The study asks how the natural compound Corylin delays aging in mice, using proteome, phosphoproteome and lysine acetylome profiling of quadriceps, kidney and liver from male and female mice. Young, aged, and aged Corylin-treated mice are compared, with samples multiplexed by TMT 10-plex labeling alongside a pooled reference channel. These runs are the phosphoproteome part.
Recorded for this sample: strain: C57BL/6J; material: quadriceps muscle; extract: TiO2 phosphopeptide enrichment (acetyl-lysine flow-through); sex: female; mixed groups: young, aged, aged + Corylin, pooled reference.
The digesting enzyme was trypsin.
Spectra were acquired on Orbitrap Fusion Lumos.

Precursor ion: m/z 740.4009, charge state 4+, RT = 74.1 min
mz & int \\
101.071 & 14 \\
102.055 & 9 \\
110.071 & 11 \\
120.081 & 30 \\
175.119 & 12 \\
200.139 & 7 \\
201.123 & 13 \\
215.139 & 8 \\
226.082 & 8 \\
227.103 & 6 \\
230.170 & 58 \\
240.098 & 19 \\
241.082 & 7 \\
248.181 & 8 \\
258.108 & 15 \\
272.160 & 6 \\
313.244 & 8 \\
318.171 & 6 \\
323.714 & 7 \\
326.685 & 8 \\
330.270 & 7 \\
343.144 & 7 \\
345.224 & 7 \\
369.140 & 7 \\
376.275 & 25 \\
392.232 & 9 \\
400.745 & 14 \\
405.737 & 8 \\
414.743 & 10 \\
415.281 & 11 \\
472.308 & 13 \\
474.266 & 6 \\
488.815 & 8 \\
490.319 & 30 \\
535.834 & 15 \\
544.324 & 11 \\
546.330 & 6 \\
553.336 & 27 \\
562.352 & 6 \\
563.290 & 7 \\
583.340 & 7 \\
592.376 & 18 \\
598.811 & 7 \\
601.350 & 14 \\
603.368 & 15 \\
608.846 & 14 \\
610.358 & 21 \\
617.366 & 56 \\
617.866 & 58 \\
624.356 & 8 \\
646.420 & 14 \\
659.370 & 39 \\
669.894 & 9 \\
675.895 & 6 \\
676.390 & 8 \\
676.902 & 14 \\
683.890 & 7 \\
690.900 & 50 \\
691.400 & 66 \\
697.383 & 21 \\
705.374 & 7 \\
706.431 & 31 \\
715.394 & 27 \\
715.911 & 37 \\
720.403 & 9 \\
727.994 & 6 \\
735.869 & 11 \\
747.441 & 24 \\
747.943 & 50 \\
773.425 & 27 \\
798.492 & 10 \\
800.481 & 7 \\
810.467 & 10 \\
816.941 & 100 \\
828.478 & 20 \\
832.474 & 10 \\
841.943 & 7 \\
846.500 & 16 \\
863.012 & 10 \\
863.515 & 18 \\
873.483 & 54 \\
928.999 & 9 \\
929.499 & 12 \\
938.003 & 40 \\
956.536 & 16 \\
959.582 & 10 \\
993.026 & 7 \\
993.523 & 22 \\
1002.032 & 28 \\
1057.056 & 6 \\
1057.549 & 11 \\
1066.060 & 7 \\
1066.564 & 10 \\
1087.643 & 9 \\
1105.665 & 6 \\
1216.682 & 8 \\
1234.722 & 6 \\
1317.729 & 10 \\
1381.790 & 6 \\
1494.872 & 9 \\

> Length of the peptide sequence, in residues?
22 residues in total.

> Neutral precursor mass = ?
Result 2957.574 Da; calc: (m/z − 1.00728) × 4.

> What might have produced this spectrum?
ENK[+229.1629]NLQQEISDLTEQIAEGGK[+229.1629]R (99%)

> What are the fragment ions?
- imm Q, 101.07
- a1+, 102.06
- y1+, 175.12
- int(IS), 201.12
- int(LT), 215.14
- b2-H2O+, 226.08
- cleaved tag, 230.17
- int(QE-H2O), 240.10
- int(QE), 258.11
- y4++, 323.71
- b5-H2O++, 405.74
- b5++, 414.74
- int(NK[+229.1629]), 472.31
- y8++, 544.32
- b3-H2O+, 583.34
- b8-NH3++, 598.81
- b3+, 601.35
- y9++, 608.85
- y4+, 646.42
- y10++, 659.37
- b4-H2O+, 697.38
- b4+, 715.39
- y11++, 715.91
- y12++, 773.43
- a5+, 800.48
- b5-H2O+, 810.47
- y13++, 816.94
- b5+, 828.48
- y6+, 846.50
- y14++, 873.48
- y15-H2O++, 929.00
- y15-NH3++, 929.50
- y15++, 938.00
- b6+, 956.54
- y7+, 959.58
- y16-H2O++, 993.03
- y16-NH3++, 993.52
- y16++, 1002.03
- b16++, 1057.06
- y17-NH3++, 1057.55
- y17++, 1066.06
- y17++ M+1, 1066.56
- y8+, 1087.64
- y9+, 1216.68
- y10+, 1317.73

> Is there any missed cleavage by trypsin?
Total missed: 2 (after K3 and K21).

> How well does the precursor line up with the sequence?
That is an error of -2.7 ppm, since the calculated m/z is 740.4029.

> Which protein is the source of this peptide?
Myosin-2 (Myh2, G3UW82), residues 1508 to 1529 (not unique: other genes encoding it, 1).

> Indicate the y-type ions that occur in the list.
y1, y4, y6, y7, y8, y9, y10, y11, y12, y13, y14, y15, y16 and y17.